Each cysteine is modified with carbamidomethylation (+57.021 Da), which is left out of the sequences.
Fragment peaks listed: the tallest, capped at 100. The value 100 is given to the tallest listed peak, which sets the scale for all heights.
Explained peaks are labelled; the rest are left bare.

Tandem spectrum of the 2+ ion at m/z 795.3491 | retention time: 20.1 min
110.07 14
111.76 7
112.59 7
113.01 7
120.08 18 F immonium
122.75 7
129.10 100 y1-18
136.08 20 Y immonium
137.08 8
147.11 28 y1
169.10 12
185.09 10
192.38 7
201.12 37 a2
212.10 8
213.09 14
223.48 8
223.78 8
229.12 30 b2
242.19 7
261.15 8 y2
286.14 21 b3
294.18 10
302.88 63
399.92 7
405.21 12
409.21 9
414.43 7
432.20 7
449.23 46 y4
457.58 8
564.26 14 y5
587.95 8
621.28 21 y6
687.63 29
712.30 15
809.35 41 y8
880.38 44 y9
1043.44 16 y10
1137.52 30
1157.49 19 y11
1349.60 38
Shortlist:
  VEGFNYAGMGN(+0.98)STNK | high, 98%
Mods: deamidation on N11
Chemical formula: C67H100N18O25S
Theoretical neutral mass: 1588.6828 Da
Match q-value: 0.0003
Taxon: Mus musculus
Measured neutral mass: 1588.684 Da
Stretches of unproven order: V1-E2, G8-M9, S12-T13

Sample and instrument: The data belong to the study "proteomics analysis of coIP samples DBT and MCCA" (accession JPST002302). Sample origin: Mus musculus. Conditions of this sample: genotype: wild type; treatment: IgG control pull-down. Digestion: trypsin. Mass spectrometer Q Exactive, fragmentation HCD.